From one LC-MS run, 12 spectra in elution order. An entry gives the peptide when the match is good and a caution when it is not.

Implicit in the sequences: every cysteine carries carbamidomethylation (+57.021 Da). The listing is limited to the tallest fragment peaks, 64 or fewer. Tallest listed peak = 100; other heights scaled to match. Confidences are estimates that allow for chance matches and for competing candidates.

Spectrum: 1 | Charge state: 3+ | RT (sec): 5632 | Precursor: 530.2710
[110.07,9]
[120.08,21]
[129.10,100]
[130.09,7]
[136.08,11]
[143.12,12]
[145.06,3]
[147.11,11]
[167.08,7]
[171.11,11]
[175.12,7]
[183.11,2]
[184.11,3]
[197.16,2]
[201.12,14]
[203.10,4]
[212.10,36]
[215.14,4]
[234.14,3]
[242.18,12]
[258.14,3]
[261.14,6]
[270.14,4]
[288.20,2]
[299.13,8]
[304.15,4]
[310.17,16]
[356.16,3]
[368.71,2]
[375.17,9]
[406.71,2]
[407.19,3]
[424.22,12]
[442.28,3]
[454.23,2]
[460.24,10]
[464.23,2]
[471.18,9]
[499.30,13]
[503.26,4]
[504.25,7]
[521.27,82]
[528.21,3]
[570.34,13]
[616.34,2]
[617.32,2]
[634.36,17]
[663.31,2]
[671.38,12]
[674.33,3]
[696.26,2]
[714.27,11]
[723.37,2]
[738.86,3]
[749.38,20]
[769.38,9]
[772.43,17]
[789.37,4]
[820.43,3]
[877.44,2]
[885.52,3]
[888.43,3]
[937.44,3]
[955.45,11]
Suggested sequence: LKPNSGN[Deamidated]GADLPNYK (prob. 75%); alternatively LKPN[Deamidated]SGNGADLPNYK (prob. 20%)
The fragments leave the site open.
Fragment assignments under the best match: 129.10 -> y1-H2O, 521.27 -> y4, 749.38 -> y6, 634.36 -> y5, 310.17 -> y2, 242.18 -> b2, 424.22 -> y3, 136.08 -> imm(Y), 955.45 -> b10, 147.11 -> y1, 471.18 -> int PNSGN[Deamidated], 375.17 -> int PNY, 769.38 -> b8, 299.13 -> int PNS, 504.25 -> y4-NH3, 130.09 -> y1-NH3, 261.14 -> y4++, 503.26 -> y4-H2O, 820.43 -> y7, 528.21 -> int PNSGN[Deamidated]G, 407.19 -> y3-NH3, 356.16 -> int PNSG, 937.44 -> b10-H2O, 617.32 -> y5-NH3, 877.44 -> y8

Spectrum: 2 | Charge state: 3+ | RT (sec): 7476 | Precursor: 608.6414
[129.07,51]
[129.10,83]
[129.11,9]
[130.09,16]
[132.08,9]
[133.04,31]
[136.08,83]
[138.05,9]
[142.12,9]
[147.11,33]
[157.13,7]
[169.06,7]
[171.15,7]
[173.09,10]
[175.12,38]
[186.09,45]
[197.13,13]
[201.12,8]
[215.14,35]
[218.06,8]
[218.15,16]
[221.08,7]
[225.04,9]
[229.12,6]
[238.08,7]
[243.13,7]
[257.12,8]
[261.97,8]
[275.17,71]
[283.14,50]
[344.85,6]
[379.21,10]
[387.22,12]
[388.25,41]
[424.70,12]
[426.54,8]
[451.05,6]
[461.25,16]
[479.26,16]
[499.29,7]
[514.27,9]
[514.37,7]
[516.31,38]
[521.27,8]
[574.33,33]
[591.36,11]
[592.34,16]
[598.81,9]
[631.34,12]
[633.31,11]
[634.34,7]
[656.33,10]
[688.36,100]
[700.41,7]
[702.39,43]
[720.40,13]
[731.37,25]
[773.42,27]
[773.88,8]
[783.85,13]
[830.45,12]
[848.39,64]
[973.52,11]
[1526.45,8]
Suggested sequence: EIVHLQAGQCGN[Deamidated]QIGAK (prob. 98%)
Cleavages seen: 12 of 16 | Order taken from the database: E1-I2, V3-H4, A7-Q9
Fragment assignments: 688.36 -> y7, 129.10 -> y1-H2O, 275.17 -> y3, 848.39 -> y8, 129.07 -> int AG, 186.09 -> int GQ, 702.39 -> b6-H2O, 388.25 -> y4, 516.31 -> y5, 215.14 -> a2, 147.11 -> y1, 574.33 -> b5-H2O, 133.04 -> imm(C(cam)), 773.42 -> b7-H2O, 218.15 -> y2, 461.25 -> b4-H2O, 130.09 -> y1-NH3, 479.26 -> b4, 592.34 -> b5, 720.40 -> b6, 631.34 -> y6, 387.22 -> b7-H2O++, 830.45 -> b8-H2O, 424.70 -> y8++, 379.21 -> int HLQ, 201.12 -> y2-NH3, 218.06 -> int CG, 257.12 -> int QAG, 499.29 -> y5-NH3, 243.13 -> b2

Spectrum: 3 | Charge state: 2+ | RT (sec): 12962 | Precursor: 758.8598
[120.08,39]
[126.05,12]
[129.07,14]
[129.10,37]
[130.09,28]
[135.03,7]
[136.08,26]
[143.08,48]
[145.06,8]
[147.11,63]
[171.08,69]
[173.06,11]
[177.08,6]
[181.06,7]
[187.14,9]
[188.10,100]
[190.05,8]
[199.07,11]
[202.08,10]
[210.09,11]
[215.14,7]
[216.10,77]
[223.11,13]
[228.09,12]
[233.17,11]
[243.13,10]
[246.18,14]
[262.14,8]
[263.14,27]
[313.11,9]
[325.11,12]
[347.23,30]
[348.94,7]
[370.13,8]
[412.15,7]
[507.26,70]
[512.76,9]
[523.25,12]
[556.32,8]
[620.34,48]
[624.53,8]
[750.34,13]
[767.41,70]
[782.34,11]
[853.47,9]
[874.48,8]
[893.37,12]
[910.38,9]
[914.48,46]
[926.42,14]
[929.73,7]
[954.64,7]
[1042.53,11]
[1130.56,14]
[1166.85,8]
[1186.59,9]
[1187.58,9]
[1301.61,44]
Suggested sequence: NTN[Deamidated]GSQFFICTVK (prob. 95%)
Cleavages seen: 10 of 12 | Order taken from the database: N1-T2, G4-S5
Fragment assignments: 188.10 -> a2, 216.10 -> b2, 767.41 -> y6, 507.26 -> y4, 147.11 -> y1, 620.34 -> y5, 914.48 -> y7, 1301.61 -> y11, 120.08 -> imm(F), 129.10 -> y1-H2O, 347.23 -> y3, 130.09 -> y1-NH3, 246.18 -> y2, 750.34 -> precursor-NH3++, 173.06 -> int N[Deamidated]G, 1042.53 -> y8, 199.07 -> b2-NH3, 313.11 -> b3-H2O, 1187.58 -> y10 isotope, 512.76 -> y8-H2O++, 1186.59 -> y10, 370.13 -> b4-H2O, 145.06 -> int GS

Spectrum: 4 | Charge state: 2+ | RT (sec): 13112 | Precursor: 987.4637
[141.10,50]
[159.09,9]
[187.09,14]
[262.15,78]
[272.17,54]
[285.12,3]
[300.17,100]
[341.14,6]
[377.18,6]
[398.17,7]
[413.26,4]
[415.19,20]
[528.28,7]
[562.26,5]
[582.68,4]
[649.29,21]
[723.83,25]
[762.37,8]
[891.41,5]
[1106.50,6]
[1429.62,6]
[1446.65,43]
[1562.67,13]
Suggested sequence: IWLDPNETNEISNAN[Deamidated]SR (prob. 98%)
Cleavages seen: 10 of 16 | Order taken from the database: I1-W2, P5-E7, T8-N9, N13-A14, S16-R17
Fragment assignments: 300.17 -> b2, 262.15 -> y2, 272.17 -> a2, 1446.65 -> y13, 723.83 -> y13++, 649.29 -> y6, 415.19 -> int WLD, 159.09 -> imm(W), 762.37 -> y7, 528.28 -> b4, 341.14 -> int PNE, 377.18 -> y3, 1429.62 -> y13-NH3, 1106.50 -> y10, 891.41 -> y8, 562.26 -> y5, 413.26 -> b3

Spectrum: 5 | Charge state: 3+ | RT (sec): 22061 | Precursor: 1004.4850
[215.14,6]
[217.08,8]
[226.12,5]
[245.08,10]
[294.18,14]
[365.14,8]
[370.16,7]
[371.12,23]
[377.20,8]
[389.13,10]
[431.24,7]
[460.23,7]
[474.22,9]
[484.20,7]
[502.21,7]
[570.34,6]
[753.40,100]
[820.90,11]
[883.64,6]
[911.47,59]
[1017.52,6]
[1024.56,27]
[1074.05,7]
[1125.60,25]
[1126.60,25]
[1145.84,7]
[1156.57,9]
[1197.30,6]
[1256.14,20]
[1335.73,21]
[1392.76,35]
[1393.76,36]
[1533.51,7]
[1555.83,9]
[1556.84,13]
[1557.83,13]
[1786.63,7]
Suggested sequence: GDESLSNYLDAQYYGPITIGTPPQHFK (prob. 40%)
Fragment assignments: 753.40 -> y6, 911.47 -> y8, 1393.76 -> y13 isotope, 1392.76 -> y13, 1024.56 -> y9, 1126.60 -> y10 isotope, 1125.60 -> y10, 371.12 -> b4-H2O, 1335.73 -> y12, 294.18 -> y2, 1557.83 -> y14 2nd isotope, 1556.84 -> y14 isotope, 389.13 -> b4, 245.08 -> int DE, 474.22 -> a5, 1555.83 -> y14, 217.08 -> int ES, 377.20 -> y6++, 365.14 -> int SNY, 484.20 -> b5-H2O, 460.23 -> int PPQH, 431.24 -> y3, 502.21 -> b5, 226.12 -> int PQ

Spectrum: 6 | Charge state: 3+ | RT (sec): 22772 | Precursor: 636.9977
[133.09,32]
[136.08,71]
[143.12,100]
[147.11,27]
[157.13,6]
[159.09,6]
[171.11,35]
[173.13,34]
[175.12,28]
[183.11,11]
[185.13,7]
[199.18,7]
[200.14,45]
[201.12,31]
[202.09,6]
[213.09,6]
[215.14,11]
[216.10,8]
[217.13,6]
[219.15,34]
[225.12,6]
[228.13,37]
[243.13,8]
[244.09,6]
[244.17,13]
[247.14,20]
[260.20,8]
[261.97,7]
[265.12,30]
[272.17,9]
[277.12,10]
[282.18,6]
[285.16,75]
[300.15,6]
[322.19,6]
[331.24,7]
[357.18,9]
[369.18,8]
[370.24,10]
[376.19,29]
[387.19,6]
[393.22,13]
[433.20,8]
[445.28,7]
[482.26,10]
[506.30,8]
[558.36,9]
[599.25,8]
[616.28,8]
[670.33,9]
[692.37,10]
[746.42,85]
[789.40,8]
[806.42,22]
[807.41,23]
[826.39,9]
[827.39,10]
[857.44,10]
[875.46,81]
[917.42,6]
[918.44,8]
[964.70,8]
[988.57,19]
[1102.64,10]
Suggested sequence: VFEVSLADLQN[Deamidated]GEIAFR (prob. 55%); alternatively VFEVSLADLQNGEIAFR as its M+1 isotope (prob. 20%); alternatively VFEVSLADLQ[Deamidated]NGEIAFR (prob. 15%)
Deamidation and a 13C precursor both add about 1 Da.
Fragment assignments under the best match: 219.15 -> a2, 376.19 -> b3, 175.12 -> y1, 247.14 -> b2, 393.22 -> y3, 692.37 -> y6, 357.18 -> int DLQ, 506.30 -> y4, 789.40 -> y7-H2O, 918.44 -> y8-NH3, 322.19 -> y2, 300.15 -> int LAD, 387.19 -> int SLAD

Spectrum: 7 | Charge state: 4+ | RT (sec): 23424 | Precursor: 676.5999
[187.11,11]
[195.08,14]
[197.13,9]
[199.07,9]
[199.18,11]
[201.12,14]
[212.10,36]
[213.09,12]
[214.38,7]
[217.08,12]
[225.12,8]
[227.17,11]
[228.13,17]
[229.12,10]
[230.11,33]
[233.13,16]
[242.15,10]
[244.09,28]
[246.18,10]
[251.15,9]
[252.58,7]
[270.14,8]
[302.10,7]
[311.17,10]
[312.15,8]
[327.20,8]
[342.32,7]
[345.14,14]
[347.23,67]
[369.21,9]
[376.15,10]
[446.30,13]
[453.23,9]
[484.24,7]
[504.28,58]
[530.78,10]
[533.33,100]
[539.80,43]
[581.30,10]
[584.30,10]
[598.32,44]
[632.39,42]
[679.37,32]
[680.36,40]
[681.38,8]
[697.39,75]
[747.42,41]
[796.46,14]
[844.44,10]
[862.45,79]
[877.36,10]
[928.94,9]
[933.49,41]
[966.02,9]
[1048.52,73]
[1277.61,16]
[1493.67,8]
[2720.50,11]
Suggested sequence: QLIDQVVQTALSETQDADDVSVTVK as its M+1 isotope (prob. 99%)
Cleavages seen: 15 of 24 | Order taken from the database: Q1-L2, I3-Q5, Q8-L11, S12-E13, T14-Q15, V24-K25
Fragment assignments: 533.33 -> y5, 862.45 -> y8, 697.39 -> b6, 1048.52 -> y10, 347.23 -> y3, 598.32 -> b5, 632.39 -> y6, 747.42 -> y7, 933.49 -> y9, 680.36 -> b6-NH3, 212.10 -> int QT-H2O, 230.11 -> int QT, 679.37 -> b6-H2O, 244.09 -> int DQ, 228.13 -> int QV, 1277.61 -> y12, 796.46 -> b7, 345.14 -> int TQD, 201.12 -> int LS, 446.30 -> y4, 217.08 -> int SE, 227.17 -> int LI, 199.18 -> int LI-CO, 187.11 -> int VS, 844.44 -> y8-H2O, 242.15 -> b2, 229.12 -> int ID, 581.30 -> b5-NH3, 246.18 -> y2, 453.23 -> b4-NH3, 199.07 -> int SE-H2O, 1493.67 -> y14, 327.20 -> int QVV, 225.12 -> b2-NH3, 302.10 -> int DAD

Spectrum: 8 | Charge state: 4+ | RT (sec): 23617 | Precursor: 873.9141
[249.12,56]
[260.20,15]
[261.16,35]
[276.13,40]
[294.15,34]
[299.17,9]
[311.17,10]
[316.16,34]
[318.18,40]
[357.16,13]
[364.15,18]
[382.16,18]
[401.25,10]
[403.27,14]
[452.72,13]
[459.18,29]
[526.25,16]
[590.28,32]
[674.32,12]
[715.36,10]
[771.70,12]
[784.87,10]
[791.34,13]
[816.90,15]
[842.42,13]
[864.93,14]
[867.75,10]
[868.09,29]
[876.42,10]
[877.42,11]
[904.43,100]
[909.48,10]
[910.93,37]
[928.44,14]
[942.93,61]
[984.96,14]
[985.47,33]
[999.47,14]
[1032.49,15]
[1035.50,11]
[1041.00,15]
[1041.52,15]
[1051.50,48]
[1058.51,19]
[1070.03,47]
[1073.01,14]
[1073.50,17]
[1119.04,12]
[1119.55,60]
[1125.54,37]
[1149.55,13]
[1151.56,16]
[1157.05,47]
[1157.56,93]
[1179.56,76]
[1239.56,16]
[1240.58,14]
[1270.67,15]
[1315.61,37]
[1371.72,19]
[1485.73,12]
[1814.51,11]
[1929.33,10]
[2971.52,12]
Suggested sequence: FRCPETLFQPAFIGMESAGIHETTYNSIM[Oxidation]K as its M+1 isotope (prob. 90%)
Cleavages seen: 9 of 29 | Order taken from the database: F1-T6, P10-A11, G14-I20, H21-I28, M29-K30
Fragment assignments: 904.43 -> b7, 1179.56 -> b9, 942.93 -> y17++, 1051.50 -> b8, 1157.05 -> y21++, 318.18 -> int FIG, 910.93 -> y17-CH4SO++, 294.15 -> y2, 316.16 -> int PAF, 590.28 -> b9++, 526.25 -> b8++, 1239.56 -> y10, 1151.56 -> a9, 1041.00 -> y19-CH4SO++, 999.47 -> y18++, 1073.01 -> y19++, 452.72 -> b7++, 791.34 -> b6, 674.32 -> b11++, 771.70 -> y21+++

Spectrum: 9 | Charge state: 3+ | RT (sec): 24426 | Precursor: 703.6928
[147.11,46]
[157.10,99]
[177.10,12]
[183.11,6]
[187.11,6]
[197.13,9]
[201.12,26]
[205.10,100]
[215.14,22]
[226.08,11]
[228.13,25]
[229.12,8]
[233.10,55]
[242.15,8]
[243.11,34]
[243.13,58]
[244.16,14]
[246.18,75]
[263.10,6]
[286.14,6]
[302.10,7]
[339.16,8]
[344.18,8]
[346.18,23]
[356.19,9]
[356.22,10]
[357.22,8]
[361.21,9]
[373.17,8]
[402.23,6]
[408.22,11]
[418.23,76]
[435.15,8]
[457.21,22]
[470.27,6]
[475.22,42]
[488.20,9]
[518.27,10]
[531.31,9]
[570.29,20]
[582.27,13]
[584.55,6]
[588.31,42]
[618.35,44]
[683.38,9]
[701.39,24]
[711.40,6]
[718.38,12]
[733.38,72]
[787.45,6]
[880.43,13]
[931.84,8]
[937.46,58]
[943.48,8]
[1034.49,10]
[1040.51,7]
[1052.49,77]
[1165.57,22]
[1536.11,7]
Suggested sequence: TMLELLNQLDGFDSIGDVK as its M+1 isotope (prob. 99%)
Cleavages seen: 16 of 18 | Order taken from the database: T1-M2, N7-Q8
Fragment assignments: 205.10 -> a2, 1052.49 -> y10, 418.23 -> y4, 246.18 -> y2, 733.38 -> y7, 937.46 -> y9, 243.13 -> int LE, 233.10 -> b2, 147.11 -> y1, 618.35 -> y6, 588.31 -> b5, 475.22 -> b4, 243.11 -> int NQ, 201.12 -> int SI, 228.13 -> int LN, 701.39 -> b6, 346.18 -> b3, 457.21 -> b4-H2O, 215.14 -> int LE-CO, 1165.57 -> y11, 570.29 -> b5-H2O, 880.43 -> y8, 1034.49 -> y10-H2O, 683.38 -> b6-H2O, 531.31 -> y5, 361.21 -> y3, 229.12 -> int LD, 344.18 -> y3-NH3, 373.17 -> int DSIG, 435.15 -> int DGFD, 242.15 -> int QL, 183.11 -> int SI-H2O, 286.14 -> int LDG, 263.10 -> int FD

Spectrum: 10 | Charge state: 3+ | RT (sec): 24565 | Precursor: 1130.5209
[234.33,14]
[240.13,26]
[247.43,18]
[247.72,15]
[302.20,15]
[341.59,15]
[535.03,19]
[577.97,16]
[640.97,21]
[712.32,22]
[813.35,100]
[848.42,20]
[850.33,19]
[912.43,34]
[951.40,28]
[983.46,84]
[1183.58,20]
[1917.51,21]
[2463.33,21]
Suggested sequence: EKMDLIDLEDETIDAEVMDSLAVTM[Oxidation]ENFR as its M+1 isotope (prob. 60%)
Fragment assignments: 813.35 -> y6, 983.46 -> y8, 912.43 -> y7, 240.13 -> b2-H2O, 1183.58 -> y10, 848.42 -> y7-CH4SO

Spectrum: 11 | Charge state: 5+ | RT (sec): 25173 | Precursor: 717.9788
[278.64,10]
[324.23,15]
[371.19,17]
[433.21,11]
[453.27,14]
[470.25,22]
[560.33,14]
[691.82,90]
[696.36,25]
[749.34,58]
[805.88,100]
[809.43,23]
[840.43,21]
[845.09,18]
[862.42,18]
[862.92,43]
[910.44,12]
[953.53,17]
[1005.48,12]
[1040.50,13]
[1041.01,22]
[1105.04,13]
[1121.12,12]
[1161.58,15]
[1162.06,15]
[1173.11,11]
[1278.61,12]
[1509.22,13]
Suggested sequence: AVDALIEQLVPLLEAGDIIIDGGNSQYTDTQRR as its M+2 isotope (prob. 90%)
Cleavages seen: 11 of 32 | Order taken from the database: A1-L5, I6-Q8, V10-L12, A15-I18, G22-D29, T30-R33
Fragment assignments: 805.88 -> y14++, 691.82 -> y12++, 749.34 -> y13++, 862.92 -> y15++ isotope, 1041.01 -> y19++ isotope, 470.25 -> b5, 840.43 -> b8, 862.42 -> y15++, 953.53 -> b9, 371.19 -> int IEQ, 324.23 -> int PLL, 1161.58 -> y21++, 560.33 -> y4, 453.27 -> int PLLE, 1040.50 -> y19++, 1105.04 -> y20++, 910.44 -> y16-NH3++

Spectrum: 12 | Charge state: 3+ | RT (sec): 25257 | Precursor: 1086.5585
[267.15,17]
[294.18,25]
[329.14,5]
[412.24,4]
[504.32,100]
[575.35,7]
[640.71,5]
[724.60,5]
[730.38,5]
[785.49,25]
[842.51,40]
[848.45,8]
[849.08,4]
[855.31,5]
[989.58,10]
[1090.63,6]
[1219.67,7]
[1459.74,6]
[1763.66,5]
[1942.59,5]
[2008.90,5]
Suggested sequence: FFEPTLITGVTSDMAVAQEETFGPLAPLFK as its M+1 isotope (prob. 90%)
Cleavages seen: 9 of 29 | Order taken from the database: F1-I7, T8-E19, P24-L25, P27-L28, F29-K30
Fragment assignments: 504.32 -> y4, 842.51 -> y8, 785.49 -> y7, 294.18 -> y2, 267.15 -> a2, 989.58 -> y9, 848.45 -> b7, 1219.67 -> y11, 575.35 -> y5, 1459.74 -> y13-NH3, 1090.63 -> y10, 730.38 -> y13-NH3++, 329.14 -> int AQE

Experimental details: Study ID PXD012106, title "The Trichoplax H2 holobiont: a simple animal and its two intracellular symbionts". Species of origin: Trichoplax sp. H2. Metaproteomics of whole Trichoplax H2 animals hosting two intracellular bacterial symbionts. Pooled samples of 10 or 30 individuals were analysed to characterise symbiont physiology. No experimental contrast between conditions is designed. Sample conditions: material: whole animals. Peptides were produced with trypsin as the protease. The instrument in this experiment was Q Exactive; ions were fragmented by HCD.